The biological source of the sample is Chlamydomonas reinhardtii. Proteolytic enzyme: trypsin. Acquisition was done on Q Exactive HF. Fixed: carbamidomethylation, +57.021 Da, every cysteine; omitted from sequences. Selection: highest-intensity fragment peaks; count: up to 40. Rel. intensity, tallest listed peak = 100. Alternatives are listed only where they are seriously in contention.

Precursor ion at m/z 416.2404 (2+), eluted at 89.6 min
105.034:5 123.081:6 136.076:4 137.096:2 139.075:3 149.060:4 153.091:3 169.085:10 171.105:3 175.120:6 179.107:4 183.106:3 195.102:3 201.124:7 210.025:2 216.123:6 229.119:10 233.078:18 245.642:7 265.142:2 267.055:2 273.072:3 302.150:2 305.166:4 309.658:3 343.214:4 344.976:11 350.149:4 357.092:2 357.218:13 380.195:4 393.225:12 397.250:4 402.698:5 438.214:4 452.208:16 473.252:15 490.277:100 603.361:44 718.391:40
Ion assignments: [(175.120, "y1"), (201.124, "a2"), (229.119, "b2"), (245.642, "y4 2+"), (393.225, "y3"), (473.252, "y4-NH3"), (490.277, "y4"), (603.361, "y5"), (718.391, "y6")]
First choice: LDLPAFR (very high)
Formula: C39H62N10O10
Calculated monoisotopic mass: 830.4650 Da
Mass error: +1.5 ppm
Share of listed intensity explained: 60%
Bonds covered: 5 of 6
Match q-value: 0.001
Source protein: EF-hand domain-containing protein (CHLRE_15g641250v5, A8JHJ4)
Protein's organism: Chlamydomonas reinhardtii